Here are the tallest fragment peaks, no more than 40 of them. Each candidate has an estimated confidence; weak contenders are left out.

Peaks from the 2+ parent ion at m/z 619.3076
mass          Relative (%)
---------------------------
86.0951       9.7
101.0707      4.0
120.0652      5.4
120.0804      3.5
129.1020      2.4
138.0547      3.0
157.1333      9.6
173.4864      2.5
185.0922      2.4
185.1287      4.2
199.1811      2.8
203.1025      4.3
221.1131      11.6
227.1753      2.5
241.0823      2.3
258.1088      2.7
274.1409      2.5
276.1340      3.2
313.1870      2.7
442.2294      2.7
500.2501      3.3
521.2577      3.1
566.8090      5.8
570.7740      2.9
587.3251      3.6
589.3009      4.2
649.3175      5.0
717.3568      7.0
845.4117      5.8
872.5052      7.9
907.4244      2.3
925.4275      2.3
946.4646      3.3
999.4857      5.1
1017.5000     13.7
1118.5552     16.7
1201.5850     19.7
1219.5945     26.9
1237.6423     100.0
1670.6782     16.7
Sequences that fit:
  ALQEFQQTATT | 99%
Modified residues: none
Formula: C53H84N14O20
Error: +1.6 ppm
Share of listed intensity explained: 38%
Bonds covered: 9 of 10
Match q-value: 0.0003
Protein: Transcriptional regulator QRICH1 (QRICH1, Q2TAL8)
Position in protein: 41-51
Observed mass: 1236.601 Da
Order not fixed by the main ion series: A1-L2
Explained peaks: 120.0652: y1 | 221.1131: y2 | 521.2577: y5 | 649.3175: y6 | 925.4275: y8 | 185.1287: b2 | 313.1870: b3 | 442.2294: b4 | 589.3009: b5 | 717.3568: b6 | 845.4117: b7 | 946.4646: b8 | 1017.5000: b9 | 1118.5552: b10 | 203.1025: y2-H2O | 274.1409: y3-H2O | 907.4244: y8-H2O | 999.4857: b9-H2O | 157.1333: a2 | 86.0951: imm L/I | 101.0707: imm Q | 120.0804: imm F

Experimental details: This sample is of Homo sapiens origin. Conditions of this sample: run type: fraction series; strain: SK-N-MC expressing HLA-A*02:01; material: cells; health: Ewing sarcoma; treatment: untreated; extract: HLA class I peptides (bb7.2 immunoprecipitation); fraction: 3. Peptides analyzed as is, no protease digest. Instrument | Orbitrap Fusion.